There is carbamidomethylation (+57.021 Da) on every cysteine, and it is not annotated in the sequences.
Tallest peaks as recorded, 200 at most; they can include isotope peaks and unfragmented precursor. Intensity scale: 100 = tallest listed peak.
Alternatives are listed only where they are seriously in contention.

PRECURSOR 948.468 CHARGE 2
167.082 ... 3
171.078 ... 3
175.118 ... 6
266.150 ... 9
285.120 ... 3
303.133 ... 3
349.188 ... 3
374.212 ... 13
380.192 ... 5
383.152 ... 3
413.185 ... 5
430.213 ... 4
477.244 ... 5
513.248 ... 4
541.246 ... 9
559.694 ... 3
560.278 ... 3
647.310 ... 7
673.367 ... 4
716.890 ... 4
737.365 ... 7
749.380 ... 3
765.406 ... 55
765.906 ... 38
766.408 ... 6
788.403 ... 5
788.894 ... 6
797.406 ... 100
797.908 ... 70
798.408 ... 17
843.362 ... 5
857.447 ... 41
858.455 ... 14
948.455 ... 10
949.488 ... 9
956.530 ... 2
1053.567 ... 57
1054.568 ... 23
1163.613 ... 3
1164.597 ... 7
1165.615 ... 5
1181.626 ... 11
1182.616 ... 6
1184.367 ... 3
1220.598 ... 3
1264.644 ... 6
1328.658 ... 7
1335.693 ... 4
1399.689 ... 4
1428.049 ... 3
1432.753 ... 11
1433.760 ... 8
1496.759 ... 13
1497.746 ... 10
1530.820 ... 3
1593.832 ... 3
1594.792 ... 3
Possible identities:
* STNPPAM[+15.9949]QPVPLSADQAR | 0.99
Mods: oxidation on M7
Molecular formula: C79H130N24O28S
Calculated mass: 1894.9207 Da
Share of listed intensity explained: 85%
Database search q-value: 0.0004
Protein: Heavy metal cation tricomponent efflux membrane fusion protein NimB (CzcB-like) (nimB, Q1LBD5)
Organism: Cupriavidus metallidurans
Peptide ends: one end was not made by the enzyme
Order not shown by the fragments: S1-N3, P9-V10, P11-L12, A14-D15, Q16-A17
Peak annotations: 171.078: b2-H2O, 175.118: y1, 266.150: internal-PPA, 285.120: b3-H2O, 303.133: b3, 374.212: y3, 380.192: internal-NPPA, 383.152: b4-NH3, 413.185: internal-PPAM[+15.9949], 541.246: internal-PPAM[+15.9949]Q, 560.278: y5, 647.310: y6, 765.406: y15-CH4SO 2+, 765.906: y15-CH4SO 2+ M+1, 766.408: y15-CH4SO 2+ M+2, 788.403: y15-H2O 2+, 788.894: y15-NH3 2+, 797.406: y15 2+, 797.908: y15 2+ M+1, 798.408: y15 2+ M+2, 843.362: b8, 857.447: y8, 858.455: y8 M+1, 1053.567: y10, 1054.568: y10 M+1, 1163.613: y11-H2O, 1164.597: y11-NH3, 1181.626: y11, 1328.658: y12, 1335.693: y13-CH4SO, 1399.689: y13, 1432.753: y14-CH4SO, 1433.760: y14-CH4SO M+1, 1496.759: y14

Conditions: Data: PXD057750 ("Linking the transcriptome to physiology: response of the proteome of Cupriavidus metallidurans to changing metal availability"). Species sampled: Cupriavidus metallidurans CH34. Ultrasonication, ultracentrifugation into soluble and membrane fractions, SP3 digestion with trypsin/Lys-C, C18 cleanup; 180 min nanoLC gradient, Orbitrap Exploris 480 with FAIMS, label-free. Experimental condition: medium: Tris-buffered mineral salt medium with sodium gluconate. The peptides come from proteins digested with trypsin. Data were collected with HCD fragmentation on Orbitrap Exploris 480.